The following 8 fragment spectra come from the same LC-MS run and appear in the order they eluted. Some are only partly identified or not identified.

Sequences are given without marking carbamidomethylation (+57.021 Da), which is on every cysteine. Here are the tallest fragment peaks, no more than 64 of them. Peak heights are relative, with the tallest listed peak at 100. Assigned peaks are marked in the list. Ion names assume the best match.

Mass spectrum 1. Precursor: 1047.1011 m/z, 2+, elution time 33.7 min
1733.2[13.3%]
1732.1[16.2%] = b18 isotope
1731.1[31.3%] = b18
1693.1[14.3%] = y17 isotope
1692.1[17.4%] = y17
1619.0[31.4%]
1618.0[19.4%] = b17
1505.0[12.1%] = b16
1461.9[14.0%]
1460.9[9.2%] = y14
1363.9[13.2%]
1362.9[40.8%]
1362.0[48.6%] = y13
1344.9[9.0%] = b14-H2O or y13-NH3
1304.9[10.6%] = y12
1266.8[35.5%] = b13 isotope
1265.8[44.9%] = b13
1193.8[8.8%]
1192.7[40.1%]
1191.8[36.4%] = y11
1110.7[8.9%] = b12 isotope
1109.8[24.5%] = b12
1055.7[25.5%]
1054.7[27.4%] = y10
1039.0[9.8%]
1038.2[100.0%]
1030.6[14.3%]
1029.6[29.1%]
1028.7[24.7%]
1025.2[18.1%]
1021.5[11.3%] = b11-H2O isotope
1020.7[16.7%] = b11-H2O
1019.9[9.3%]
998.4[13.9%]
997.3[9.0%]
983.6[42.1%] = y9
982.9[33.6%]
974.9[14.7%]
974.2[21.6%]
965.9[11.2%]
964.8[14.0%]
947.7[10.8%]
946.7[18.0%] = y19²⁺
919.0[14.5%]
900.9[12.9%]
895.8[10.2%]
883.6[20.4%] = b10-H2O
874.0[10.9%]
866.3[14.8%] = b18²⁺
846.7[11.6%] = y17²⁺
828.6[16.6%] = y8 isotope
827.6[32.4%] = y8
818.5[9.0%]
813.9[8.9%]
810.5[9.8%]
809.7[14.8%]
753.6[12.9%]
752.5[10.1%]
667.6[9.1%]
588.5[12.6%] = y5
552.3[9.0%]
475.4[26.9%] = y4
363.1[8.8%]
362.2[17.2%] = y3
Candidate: TVTVGSSVGLHARPAAIISQK picked at isotope +1 [0.99]
Modified residues: none | Bond coverage: 12 of 20

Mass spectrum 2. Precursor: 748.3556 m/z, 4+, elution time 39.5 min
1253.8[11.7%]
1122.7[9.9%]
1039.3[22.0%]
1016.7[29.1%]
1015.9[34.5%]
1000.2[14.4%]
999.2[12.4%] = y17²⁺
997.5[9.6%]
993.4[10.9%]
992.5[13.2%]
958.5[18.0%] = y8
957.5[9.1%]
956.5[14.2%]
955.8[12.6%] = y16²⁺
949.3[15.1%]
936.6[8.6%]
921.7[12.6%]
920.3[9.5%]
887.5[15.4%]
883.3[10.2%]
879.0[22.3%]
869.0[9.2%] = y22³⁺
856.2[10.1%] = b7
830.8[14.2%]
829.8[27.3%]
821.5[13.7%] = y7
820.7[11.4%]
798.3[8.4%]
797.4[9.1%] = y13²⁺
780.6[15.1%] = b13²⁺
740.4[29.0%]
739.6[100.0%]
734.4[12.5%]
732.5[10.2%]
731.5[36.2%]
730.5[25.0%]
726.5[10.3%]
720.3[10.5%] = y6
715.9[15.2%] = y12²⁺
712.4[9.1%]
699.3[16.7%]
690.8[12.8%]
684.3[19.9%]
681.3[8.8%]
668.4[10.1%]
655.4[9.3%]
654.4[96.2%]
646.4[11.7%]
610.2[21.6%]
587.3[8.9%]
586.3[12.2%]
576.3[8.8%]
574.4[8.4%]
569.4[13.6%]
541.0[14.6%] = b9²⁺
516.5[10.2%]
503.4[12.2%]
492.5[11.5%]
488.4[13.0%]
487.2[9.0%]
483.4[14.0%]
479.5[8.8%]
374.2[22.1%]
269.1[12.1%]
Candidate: HM[Oxidation]TIWGNHSSTQYPDLFHTEVCGKK picked at isotope +1 [0.75]; HMTIW[Oxidation]GNHSSTQYPDLFHTEVCGKK picked at isotope +1 [0.05]; HM[Oxidation]TIWGNHSSTQ[Deamidated]YPDLFHTEVCGKK [0.05]

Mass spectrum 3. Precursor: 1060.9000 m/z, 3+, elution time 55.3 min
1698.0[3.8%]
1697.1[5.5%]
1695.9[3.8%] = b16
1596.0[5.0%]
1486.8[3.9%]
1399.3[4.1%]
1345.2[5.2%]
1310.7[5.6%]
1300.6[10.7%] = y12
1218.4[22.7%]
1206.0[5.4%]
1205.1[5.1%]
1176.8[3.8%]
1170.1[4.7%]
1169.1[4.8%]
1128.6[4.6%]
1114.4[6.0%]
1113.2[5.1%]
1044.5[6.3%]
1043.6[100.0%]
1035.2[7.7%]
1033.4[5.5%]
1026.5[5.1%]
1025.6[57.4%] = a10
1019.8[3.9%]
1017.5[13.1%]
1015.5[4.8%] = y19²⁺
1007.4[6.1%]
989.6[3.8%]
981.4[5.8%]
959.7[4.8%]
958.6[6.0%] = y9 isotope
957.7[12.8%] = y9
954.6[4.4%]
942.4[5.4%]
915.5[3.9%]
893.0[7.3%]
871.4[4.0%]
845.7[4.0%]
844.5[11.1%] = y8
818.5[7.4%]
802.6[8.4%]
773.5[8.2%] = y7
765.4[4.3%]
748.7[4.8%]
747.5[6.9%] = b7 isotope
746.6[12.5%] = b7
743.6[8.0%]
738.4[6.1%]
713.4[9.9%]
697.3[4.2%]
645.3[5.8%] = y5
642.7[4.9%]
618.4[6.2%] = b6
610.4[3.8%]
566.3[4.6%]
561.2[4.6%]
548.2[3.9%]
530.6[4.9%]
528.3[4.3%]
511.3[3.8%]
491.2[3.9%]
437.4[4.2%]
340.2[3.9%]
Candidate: YKVVAGKPLPPDMLADSPEDVLAGADNLRK picked at isotope +1 [0.80]; YKVVAGKPLPPDMLADSPEDVLAGADN[Deamidated]LRK [0.10]
A deamidated peptide is hard to tell from a heavier isotope of the unmodified one.

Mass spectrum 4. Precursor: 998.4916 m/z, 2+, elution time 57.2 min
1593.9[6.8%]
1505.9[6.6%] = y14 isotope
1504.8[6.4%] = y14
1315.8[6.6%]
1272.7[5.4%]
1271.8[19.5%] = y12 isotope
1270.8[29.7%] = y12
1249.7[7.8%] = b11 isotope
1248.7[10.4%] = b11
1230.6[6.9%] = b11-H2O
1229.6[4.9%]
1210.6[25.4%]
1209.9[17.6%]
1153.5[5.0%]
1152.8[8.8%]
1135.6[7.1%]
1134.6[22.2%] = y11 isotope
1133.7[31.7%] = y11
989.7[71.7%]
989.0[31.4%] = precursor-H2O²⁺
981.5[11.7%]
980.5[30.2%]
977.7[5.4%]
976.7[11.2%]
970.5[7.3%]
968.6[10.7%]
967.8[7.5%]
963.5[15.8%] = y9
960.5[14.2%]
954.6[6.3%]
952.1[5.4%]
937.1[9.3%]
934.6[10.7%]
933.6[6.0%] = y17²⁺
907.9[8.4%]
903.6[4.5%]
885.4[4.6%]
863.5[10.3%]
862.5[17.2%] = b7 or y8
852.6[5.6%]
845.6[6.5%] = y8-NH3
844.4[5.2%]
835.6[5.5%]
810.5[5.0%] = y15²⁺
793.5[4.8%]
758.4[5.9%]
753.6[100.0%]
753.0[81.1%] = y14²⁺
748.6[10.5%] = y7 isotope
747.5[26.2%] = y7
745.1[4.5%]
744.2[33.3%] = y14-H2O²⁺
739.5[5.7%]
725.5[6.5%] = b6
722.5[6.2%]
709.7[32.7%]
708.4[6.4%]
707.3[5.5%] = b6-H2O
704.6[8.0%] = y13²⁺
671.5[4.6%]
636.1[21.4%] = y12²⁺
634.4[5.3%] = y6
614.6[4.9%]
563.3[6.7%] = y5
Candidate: EFVDPHHGLTDLASGMLR picked at isotope +1 [0.99]
Modified residues: none | Bond coverage: 10 of 17

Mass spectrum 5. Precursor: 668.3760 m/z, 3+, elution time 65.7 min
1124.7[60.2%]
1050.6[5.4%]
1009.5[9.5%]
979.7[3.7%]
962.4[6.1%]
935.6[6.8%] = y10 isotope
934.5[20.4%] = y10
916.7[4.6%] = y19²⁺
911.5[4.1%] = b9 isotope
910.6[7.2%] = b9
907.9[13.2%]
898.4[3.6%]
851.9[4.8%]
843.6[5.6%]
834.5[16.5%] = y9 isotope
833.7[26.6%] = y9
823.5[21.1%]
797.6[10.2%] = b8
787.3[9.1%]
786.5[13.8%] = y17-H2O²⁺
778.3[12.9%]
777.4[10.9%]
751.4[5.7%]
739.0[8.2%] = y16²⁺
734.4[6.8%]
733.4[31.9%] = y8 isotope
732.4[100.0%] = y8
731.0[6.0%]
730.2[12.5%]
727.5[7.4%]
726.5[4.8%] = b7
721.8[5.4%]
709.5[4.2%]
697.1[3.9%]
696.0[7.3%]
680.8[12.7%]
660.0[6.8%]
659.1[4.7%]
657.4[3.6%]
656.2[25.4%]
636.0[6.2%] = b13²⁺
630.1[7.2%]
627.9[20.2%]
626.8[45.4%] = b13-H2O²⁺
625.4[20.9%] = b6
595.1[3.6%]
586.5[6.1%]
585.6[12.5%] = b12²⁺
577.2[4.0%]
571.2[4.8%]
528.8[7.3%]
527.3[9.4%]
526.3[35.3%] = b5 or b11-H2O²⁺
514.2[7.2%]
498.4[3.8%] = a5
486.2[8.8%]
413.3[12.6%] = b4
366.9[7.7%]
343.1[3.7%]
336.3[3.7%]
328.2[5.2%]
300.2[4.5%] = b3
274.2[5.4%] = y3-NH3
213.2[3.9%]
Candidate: VAELIVTALSATTPATTASGK picked at isotope +1 [0.99]
Modified residues: none | Bond coverage: 11 of 20

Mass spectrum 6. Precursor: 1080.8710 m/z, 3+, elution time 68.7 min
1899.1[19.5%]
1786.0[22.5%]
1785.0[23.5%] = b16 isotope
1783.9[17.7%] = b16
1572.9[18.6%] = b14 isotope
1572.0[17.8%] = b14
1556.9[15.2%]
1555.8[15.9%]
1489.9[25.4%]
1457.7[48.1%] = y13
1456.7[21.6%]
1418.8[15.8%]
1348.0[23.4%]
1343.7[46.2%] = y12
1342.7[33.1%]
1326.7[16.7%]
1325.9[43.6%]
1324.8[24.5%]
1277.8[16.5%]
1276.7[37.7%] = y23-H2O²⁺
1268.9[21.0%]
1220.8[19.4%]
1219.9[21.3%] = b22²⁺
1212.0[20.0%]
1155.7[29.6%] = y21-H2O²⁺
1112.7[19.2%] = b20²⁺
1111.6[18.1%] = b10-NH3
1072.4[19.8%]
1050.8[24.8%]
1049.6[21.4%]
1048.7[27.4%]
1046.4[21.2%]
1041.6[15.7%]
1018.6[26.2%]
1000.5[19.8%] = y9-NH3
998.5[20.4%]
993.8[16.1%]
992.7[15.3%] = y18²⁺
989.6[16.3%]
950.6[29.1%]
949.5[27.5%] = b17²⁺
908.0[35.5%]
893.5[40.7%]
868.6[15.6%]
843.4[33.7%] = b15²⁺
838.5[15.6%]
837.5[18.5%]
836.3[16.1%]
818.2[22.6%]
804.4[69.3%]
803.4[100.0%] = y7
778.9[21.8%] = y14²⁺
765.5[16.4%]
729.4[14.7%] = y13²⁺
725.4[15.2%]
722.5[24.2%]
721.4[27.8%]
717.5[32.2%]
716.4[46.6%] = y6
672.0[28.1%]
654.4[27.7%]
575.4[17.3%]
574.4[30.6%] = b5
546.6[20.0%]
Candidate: LLSFLPQNNTEDAQIVNPNN[Deamidated]DVSPDESLR [0.35]; LLSFLPQNNTEDAQIVNPN[Deamidated]NDVSPDESLR [0.35]; LLSFLPQNNTEDAQIVN[Deamidated]PNNDVSPDESLR [0.10]

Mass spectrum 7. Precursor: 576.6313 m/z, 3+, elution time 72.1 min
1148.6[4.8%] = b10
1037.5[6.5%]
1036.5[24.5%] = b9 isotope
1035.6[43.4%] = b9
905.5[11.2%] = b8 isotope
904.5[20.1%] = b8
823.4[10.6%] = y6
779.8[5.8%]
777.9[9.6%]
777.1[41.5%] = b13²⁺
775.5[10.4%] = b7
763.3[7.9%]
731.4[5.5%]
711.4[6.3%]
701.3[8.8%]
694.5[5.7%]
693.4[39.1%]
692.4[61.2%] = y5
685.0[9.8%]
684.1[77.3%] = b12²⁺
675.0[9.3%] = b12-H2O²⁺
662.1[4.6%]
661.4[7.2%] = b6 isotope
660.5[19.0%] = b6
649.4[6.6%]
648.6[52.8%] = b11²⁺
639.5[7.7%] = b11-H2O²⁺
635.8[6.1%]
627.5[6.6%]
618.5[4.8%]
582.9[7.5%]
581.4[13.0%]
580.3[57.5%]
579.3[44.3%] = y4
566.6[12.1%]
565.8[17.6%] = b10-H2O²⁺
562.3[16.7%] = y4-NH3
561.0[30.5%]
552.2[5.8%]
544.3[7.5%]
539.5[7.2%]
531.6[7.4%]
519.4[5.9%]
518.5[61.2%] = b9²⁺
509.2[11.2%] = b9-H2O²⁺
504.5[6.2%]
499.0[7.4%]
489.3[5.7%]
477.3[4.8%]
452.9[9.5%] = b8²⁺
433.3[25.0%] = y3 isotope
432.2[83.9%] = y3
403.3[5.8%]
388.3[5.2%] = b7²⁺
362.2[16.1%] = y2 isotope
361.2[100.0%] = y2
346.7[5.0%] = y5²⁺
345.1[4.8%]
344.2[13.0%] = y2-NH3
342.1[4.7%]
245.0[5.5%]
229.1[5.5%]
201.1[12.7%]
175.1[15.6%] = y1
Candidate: RFATAIDEMLFAWR picked at isotope +1 [0.99]
Modified residues: none | Bond coverage: 8 of 13

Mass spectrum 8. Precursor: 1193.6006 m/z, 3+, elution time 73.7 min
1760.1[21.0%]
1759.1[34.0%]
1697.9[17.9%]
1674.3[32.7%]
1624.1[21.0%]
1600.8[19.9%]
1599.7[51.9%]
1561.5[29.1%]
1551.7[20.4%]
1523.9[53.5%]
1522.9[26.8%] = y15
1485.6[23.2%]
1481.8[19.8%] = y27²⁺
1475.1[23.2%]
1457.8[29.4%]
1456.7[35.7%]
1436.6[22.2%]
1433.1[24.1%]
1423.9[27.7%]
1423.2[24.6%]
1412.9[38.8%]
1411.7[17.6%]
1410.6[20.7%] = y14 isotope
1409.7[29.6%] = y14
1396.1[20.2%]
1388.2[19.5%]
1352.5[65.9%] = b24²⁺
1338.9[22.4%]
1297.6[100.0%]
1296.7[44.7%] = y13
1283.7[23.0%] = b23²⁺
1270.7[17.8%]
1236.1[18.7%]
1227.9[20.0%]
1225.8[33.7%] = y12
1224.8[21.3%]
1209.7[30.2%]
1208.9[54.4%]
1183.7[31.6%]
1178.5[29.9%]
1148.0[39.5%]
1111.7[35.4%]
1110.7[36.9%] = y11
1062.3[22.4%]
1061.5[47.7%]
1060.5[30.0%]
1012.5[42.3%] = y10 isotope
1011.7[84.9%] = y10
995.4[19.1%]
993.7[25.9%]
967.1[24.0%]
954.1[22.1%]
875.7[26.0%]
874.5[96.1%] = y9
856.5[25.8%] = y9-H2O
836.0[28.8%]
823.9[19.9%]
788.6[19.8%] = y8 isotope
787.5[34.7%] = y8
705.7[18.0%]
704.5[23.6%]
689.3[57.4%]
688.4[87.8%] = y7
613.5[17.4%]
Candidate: EELTAAGLDRDIWQ[Deamidated]CPVVLLADVHSVGVQGDGR picked at isotope +2 [0.85]
Modified residues: deamidation on Q14 | Bond coverage: 10 of 32

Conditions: The analysed material came from Cutibacterium granulosum DSM 20700. Digestion protease: trypsin. These are CID spectra acquired on Orbitrap Fusion Lumos. Fragments were measured at unit resolution, so match them within 0.5 m/z.